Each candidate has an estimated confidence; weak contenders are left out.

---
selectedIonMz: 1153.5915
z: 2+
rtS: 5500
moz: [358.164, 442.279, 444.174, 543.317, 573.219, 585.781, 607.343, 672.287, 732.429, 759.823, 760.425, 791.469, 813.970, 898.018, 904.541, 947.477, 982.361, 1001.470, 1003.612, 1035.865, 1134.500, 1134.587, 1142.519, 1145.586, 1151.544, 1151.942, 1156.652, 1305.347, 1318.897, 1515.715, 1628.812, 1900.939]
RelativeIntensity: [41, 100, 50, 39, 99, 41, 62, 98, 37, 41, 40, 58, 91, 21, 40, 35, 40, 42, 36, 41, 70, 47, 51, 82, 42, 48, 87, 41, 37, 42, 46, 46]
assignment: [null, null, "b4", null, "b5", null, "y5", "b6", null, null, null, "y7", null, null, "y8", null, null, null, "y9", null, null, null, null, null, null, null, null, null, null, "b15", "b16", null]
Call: [+26.0157]-SQDSEVGDGTTTVVLLAAEFLK [about even]

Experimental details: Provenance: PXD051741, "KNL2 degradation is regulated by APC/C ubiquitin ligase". Origin (species): Arabidopsis thaliana. Sample details: extract: IgG bead affinity purification, in-gel tryptic digest. Enzymatic digestion was performed using trypsin. Source instrument: maXis.